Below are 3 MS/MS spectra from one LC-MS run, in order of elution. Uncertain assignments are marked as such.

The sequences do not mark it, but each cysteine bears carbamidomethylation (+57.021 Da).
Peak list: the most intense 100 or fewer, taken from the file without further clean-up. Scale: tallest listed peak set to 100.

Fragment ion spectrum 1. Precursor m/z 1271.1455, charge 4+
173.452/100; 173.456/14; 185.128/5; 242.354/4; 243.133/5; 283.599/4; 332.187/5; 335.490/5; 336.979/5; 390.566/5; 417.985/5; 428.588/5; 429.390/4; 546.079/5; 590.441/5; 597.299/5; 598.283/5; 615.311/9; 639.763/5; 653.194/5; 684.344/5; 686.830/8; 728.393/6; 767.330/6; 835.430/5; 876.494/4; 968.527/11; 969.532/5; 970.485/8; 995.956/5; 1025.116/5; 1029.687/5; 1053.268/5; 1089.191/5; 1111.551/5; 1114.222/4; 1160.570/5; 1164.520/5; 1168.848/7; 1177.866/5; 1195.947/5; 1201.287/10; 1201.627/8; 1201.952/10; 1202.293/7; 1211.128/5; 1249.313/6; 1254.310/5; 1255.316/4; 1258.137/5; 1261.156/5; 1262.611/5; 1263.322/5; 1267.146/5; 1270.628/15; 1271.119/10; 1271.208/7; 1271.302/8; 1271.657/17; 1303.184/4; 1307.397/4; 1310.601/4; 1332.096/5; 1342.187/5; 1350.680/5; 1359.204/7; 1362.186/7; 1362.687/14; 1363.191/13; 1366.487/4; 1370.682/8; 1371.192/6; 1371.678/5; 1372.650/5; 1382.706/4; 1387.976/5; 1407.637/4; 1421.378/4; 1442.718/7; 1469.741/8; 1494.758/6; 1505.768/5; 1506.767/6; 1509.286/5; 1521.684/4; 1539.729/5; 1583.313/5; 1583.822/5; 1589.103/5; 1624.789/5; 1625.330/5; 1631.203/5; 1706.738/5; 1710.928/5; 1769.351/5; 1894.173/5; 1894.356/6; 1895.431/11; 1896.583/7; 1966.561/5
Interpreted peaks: no assignments
Proposed peptide: unknown

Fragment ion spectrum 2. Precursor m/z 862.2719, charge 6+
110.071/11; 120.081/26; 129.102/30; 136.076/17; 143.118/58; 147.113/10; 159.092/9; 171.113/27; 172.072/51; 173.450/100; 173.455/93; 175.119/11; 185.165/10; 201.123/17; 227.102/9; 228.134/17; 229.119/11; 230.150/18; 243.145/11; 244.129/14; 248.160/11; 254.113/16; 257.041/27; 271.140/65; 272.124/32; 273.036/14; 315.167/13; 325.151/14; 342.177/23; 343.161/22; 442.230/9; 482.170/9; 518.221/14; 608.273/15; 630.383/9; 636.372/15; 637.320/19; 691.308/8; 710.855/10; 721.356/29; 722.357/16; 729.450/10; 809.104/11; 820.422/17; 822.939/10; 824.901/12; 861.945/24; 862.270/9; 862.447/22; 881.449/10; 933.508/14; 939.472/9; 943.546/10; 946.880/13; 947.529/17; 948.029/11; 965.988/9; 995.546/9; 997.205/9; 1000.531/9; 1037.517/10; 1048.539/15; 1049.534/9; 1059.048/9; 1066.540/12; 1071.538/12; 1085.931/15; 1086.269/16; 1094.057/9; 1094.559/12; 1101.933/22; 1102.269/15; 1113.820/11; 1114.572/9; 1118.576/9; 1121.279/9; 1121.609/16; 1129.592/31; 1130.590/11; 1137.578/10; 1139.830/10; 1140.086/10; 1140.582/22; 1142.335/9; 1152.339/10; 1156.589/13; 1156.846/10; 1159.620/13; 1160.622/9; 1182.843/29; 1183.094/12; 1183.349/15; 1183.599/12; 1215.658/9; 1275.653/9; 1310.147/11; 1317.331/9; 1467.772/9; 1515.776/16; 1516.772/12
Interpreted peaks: no assignments
Proposed peptide: no reliable match

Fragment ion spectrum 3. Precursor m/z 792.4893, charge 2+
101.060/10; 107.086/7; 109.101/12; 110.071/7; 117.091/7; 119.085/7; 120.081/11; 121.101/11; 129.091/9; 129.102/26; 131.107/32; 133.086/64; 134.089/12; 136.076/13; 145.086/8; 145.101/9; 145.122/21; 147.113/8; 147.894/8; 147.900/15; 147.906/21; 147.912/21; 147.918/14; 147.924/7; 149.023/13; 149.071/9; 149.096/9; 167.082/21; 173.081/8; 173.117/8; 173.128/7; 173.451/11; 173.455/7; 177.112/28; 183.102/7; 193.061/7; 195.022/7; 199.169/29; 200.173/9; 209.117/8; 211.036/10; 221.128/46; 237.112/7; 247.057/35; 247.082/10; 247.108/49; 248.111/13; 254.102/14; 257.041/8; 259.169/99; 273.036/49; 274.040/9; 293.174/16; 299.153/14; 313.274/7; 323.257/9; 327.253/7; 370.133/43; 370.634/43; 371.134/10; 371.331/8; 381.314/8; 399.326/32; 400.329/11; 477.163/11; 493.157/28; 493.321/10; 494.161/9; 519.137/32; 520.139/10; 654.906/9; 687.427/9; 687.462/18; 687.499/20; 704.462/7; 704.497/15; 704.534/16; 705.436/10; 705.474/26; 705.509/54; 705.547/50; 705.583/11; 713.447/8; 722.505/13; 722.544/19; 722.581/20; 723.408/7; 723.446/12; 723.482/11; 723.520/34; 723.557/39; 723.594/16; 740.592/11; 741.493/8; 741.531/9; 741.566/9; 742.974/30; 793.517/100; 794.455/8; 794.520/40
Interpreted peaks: no assignments
Proposed peptide: unknown

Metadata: The study covers Sulfurospirillum multivorans and Sulfurospirillum cavolei NBRC 109482. Sample details: material: cells; extract: crude extract, short SDS gel cleanup. Proteins were subjected to digestion with trypsin. Precursors were fragmented using HCD; instrument: Orbitrap Fusion.